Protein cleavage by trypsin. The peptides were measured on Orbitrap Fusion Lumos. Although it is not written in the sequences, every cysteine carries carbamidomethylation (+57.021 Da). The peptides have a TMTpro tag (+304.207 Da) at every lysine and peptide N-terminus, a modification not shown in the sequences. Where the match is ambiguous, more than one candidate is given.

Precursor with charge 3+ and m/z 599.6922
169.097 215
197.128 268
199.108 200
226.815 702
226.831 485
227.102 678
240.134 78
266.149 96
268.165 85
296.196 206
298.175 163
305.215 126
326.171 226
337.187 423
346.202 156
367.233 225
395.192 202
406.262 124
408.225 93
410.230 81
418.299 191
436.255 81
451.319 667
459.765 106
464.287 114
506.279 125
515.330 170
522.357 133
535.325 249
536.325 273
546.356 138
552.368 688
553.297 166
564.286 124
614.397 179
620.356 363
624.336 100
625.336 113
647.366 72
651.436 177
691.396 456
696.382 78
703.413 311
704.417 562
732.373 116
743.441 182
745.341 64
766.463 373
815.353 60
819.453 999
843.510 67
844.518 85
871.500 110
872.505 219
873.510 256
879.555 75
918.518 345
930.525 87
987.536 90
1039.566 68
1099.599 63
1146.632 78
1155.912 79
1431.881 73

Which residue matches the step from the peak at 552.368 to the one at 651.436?
The spacing comes out at 99.068. That corresponds to valine (V), residue mass 99.068.

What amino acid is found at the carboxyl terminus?
K, that is, lysine.

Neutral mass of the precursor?
Mass (neutral) 1796.055 Da, computed as (m/z − 1.00728) × 3.

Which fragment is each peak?
y1 +K = 451.319 | y2 +T = 552.368 | y3 +V = 651.436 | y4 +D = 766.463 | b1 +L = 418.299 | b3 +SN[+0.9840] = 620.356 | b4 +A = 691.396 | b5 +Q = 819.453 | b6 +V = 918.518 | b8 +ID = 1146.632 | cleaved tag = 305.215

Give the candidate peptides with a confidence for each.
LSN[+0.9840]AQVIDVTK (98%)

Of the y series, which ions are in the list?
y1, y2, y3 and y4.

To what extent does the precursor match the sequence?
The calculated m/z equals 599.6920; accordingly, the error equals +0.4 ppm.

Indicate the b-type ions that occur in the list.
b1, b3, b4, b5, b6 and b8.